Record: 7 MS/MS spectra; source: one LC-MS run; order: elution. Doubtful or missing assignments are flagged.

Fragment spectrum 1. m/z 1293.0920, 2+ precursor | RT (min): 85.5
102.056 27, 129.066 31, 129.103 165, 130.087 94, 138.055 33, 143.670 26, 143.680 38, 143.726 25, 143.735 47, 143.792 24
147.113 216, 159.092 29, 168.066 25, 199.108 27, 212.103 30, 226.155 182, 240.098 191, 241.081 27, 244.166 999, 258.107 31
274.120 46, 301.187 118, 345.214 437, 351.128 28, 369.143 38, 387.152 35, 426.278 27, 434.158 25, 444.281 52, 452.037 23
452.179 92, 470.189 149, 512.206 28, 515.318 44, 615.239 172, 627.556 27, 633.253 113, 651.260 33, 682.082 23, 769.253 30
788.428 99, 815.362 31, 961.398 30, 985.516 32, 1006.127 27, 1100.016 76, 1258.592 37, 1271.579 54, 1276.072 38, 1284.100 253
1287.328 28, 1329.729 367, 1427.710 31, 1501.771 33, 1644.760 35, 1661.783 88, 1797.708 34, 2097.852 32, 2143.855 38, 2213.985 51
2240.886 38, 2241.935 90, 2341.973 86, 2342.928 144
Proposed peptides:
- EQETYC(cam)IC(cam)GN(deam)GRQTVSWAVTPK - 0.99
Peak annotations: a1 102.06; y1-H2O 129.10; y1-NH3 130.09; y1 147.11; immonium W 159.09; internal TP 199.11; y2-H2O 226.16; b2-H2O 240.10; b2-NH3 241.08; y2 244.17; b2 258.11; internal C(cam)I 274.12; y3 345.21; b3-H2O 369.14; b3 387.15; y4 444.28; b4-H2O 470.19; y5 515.32; b5-H2O 633.25; b5 651.26; y7 788.43; y19²⁺ 1100.02; prec-H2O²⁺ 1284.10; y12 1329.73; y13-NH3 1427.71; y14 1501.77; y15-NH3 1644.76; y15 1661.78

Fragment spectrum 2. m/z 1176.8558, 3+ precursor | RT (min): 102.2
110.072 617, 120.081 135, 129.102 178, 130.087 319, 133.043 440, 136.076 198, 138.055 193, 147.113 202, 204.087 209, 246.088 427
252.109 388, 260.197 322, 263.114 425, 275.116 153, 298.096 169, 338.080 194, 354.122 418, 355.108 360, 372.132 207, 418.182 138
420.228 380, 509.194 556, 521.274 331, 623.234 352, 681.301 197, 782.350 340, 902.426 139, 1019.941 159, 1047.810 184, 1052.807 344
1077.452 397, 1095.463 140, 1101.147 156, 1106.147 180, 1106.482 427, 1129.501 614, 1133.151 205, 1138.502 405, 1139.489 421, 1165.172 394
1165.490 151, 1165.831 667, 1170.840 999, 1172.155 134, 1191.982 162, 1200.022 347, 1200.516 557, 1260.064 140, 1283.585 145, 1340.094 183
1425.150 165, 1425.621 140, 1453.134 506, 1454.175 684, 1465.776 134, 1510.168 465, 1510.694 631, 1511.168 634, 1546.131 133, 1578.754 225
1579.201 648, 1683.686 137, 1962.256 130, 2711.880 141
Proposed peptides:
- NPC(cam)HNGGLC(cam)EEISQ(deam)EVRGDVFPSYTC(cam)TC(cam)LK - 0.85
Peak annotations: immonium H 110.07; immonium F 120.08; y1-H2O 129.10; y1-NH3 130.09; immonium C(cam) 133.04; immonium Y 136.08; y1 147.11; internal HN 252.11; y2 260.20; internal C(cam)H 298.10; b3-H2O 354.12; b3-NH3 355.11; b3 372.13; y3 420.23; b4 509.19; y4 521.27; b5 623.23; y5 681.30; y6 782.35; b18²⁺ 1019.94; b19²⁺ 1077.45; y28³⁺ 1106.48; y9 1129.50; prec-H2O³⁺ 1170.84; b21²⁺ 1200.52; y21²⁺ 1260.06; y22²⁺ 1340.09; y24²⁺ 1425.15; y26²⁺ 1510.69; b27-H2O²⁺ 1546.13; y27²⁺ 1579.20

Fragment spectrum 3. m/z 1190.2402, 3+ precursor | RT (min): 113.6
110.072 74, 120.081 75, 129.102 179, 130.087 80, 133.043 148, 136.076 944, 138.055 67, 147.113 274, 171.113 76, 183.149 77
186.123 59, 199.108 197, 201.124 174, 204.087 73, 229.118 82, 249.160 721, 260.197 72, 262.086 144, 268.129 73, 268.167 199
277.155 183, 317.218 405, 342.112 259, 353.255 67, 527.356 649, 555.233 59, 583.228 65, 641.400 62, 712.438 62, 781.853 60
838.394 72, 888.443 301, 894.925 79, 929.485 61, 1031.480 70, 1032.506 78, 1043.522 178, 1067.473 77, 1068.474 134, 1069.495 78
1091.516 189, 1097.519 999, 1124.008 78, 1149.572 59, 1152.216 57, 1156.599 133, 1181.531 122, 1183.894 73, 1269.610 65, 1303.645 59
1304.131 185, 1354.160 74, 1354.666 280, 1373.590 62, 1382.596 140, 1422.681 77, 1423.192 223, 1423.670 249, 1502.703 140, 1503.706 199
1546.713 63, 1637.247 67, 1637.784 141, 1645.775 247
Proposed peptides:
- LYPTSC(cam)HTAC(cam)TLRFELLGC(cam)ELN(deam)GC(cam)ANPLGLK with an M+2 precursor - 0.60
- LYPTSC(cam)HTAC(cam)TLRFELLGC(cam)ELNGC(cam)ANPLGLK with an M+3 precursor - 0.30
Either deamidation, or the instrument picked a heavier isotope.
Peak annotations, assuming the first: immonium H 110.07; immonium F 120.08; y1-H2O 129.10; y1-NH3 130.09; immonium C(cam) 133.04; immonium Y 136.08; y1 147.11; internal LG 171.11; internal PT 199.11; internal LN(deam)-CO 201.12; internal LN(deam) 229.12; a2 249.16; y2 260.20; internal C(cam)T 262.09; internal PLG 268.17; b2 277.16; y3 317.22; y5 527.36; internal PTSC(cam)H 583.23; y6 641.40; y7 712.44; y9 929.49; b17²⁺ 1032.51; y29³⁺ 1097.52; prec-NH3³⁺ 1183.89; y12-NH3 1269.61; y23²⁺ 1304.13; y24²⁺ 1354.67; y25²⁺ 1423.19; y14 1503.71; y27²⁺ 1546.71; y29-NH3²⁺ 1637.25; y29²⁺ 1645.78

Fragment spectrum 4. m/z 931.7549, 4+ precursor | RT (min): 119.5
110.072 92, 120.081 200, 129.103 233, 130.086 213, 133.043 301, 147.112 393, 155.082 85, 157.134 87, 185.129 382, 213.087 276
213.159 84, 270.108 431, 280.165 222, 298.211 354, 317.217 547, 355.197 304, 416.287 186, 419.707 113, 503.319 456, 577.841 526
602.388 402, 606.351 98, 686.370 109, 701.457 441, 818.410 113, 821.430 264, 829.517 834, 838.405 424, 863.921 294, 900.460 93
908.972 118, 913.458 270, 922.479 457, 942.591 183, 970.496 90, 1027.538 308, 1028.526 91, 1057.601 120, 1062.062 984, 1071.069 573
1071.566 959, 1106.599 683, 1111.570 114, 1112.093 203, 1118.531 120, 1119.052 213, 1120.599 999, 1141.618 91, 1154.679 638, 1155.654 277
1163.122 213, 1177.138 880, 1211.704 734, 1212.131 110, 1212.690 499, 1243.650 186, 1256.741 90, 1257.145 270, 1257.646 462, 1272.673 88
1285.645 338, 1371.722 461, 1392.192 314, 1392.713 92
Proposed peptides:
- IALVITDGRSDTQRDTTPLN(deam)VLC(cam)SPGIQVVSVGIK - 0.60
- IALVITDGRSDTQRDTTPLNVLC(cam)SPGIQVVSVGIK with an M+1 precursor - 0.25
Either deamidation, or the instrument picked a heavier isotope.
Peak annotations, assuming the first: y1-H2O 129.10; y1-NH3 130.09; immonium C(cam) 133.04; y1 147.11; a2 157.13; b2 185.13; b3 298.21; y3 317.22; internal SPGI 355.20; y4 416.29; y5 503.32; y6 602.39; y7 701.46; b15²⁺ 821.43; y8 829.52; b17²⁺ 922.48; y9 942.59; b19²⁺ 1027.54; b11 1141.62

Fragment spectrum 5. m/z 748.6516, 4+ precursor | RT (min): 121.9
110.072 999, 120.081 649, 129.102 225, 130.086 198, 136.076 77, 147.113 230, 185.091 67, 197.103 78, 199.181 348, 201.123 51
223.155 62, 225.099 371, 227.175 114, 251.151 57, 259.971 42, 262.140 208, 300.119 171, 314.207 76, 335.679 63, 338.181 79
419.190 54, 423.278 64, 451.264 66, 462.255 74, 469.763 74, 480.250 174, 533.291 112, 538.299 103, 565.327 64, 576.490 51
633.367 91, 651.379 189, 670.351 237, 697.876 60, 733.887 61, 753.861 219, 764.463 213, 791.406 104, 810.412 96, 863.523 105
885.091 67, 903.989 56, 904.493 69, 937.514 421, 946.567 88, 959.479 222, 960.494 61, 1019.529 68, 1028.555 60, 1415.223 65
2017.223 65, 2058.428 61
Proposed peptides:
- LLSHSLLVTLASHLPSDFTPAVHASLDK with a sodium ion in place of a proton (+21.982 Da) (unlocalised) - 0.90
Peak annotations: immonium H 110.07; immonium F 120.08; y1-H2O 129.10; y1-NH3 130.09; y1 147.11; internal PS 185.09; internal SH-CO 197.10; a2 199.18; internal LS 201.12; internal HL-CO 223.16; internal SH 225.10; b2 227.18; internal HL 251.15; y2 262.14; b3 314.21; y6²⁺ 335.68; internal LSH 338.18; b4 451.26; y4 462.26; y5 533.29; b5 538.30; b6-H2O 633.37; b6 651.38; y6 670.35; y14²⁺ 753.86; b7 764.46; y15²⁺ 810.41; b17²⁺ 903.99; b17²⁺+i 904.49; y9 937.51; b9-H2O 946.57

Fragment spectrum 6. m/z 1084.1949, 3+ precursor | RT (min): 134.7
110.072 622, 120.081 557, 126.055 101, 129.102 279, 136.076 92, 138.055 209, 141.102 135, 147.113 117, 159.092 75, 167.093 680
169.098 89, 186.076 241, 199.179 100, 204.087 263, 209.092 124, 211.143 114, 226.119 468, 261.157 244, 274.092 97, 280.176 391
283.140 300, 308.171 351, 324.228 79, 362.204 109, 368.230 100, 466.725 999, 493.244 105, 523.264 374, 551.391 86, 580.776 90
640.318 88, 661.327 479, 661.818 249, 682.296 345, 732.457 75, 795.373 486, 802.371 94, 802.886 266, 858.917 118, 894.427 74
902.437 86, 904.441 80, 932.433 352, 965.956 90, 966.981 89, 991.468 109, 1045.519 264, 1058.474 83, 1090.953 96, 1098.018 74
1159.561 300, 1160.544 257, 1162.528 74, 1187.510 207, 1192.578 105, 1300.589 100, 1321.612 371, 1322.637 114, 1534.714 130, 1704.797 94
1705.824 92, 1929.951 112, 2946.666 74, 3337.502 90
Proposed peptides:
- H(cam)LQMDIHIFEPQGISFLETESTFMTNK - 0.50
- (cam)-HLQMDIHIFEPQGISFLETESTFMTNK - 0.20
Localization is not certain.
Peak annotations, assuming the first: immonium H 110.07; immonium F 120.08; y1-H2O 129.10; y1 147.11; a1 167.09; internal PQ 226.12; y2 261.16; a2 280.18; internal PQG 283.14; b2 308.17; y3 362.20; b7²⁺ 466.73; y4 493.24; b8²⁺ 523.26; y5 640.32; b10²⁺ 661.33; b5 682.30; b6 795.37; b14²⁺ 858.92; b15²⁺ 902.44; a7 904.44; b7 932.43; b16-H2O²⁺ 966.98; b8 1045.52; y9 1058.47; y10 1187.51; b9 1192.58; y11 1300.59; b10 1321.61; y13 1534.71; y15 1704.80; y17 1929.95

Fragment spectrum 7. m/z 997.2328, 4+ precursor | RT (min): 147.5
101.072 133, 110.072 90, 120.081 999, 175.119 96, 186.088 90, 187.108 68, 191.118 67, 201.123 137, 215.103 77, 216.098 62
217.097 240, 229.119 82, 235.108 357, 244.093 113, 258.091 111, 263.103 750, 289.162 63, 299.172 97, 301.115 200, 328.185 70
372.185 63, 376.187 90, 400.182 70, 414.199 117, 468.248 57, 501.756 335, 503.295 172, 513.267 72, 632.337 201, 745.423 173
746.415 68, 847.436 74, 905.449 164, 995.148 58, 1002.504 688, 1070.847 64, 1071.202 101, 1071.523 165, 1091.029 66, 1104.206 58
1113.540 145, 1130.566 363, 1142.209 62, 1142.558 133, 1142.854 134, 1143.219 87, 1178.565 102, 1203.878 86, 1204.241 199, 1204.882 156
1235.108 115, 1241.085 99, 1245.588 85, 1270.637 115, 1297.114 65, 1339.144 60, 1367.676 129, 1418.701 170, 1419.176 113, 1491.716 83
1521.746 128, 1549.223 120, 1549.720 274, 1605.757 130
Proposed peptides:
- FDLGQDVIDFTGHALALYRTDDYLDQPC(cam)LETINR with an M+1 precursor - 0.98
Peak annotations: immonium Q 101.07; immonium H 110.07; immonium F 120.08; y1 175.12; internal GQ 186.09; internal DV-CO 187.11; internal DL-CO 201.12; internal DV 215.10; internal QD-CO 216.10; internal DL 229.12; a2 235.11; internal QD 244.09; internal PC(cam) 258.09; b2 263.10; y2 289.16; internal LGQ 299.17; internal GQD 301.12; internal DVI 328.19; b3 376.19; internal GQDV 400.18; internal DLGQ 414.20; y8²⁺ 501.76; y4 503.30; y5 632.34; y6 745.42; y21³⁺ 847.44; y7 905.45; b26³⁺ 995.15; y8 1002.50; y27³⁺ 1070.85; y9-NH3 1113.54; y9 1130.57; y29³⁺ 1142.21; y19²⁺ 1178.57; y20²⁺ 1235.11; y10 1245.59; y21²⁺ 1270.64; y22²⁺ 1339.14; y23²⁺ 1367.68; b25-H2O²⁺ 1419.18; y25²⁺ 1491.72; y12 1521.75; y26²⁺ 1549.22; y26²⁺+i 1549.72; y27²⁺ 1605.76

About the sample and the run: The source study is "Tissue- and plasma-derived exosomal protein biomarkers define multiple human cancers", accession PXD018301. Species listed for the study: Homo sapiens and Mus musculus. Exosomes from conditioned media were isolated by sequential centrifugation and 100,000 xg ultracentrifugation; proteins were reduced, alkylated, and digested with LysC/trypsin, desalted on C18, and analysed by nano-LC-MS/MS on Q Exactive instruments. Digestion of the proteins employed trypsin. Note that fragmentation was by HCD.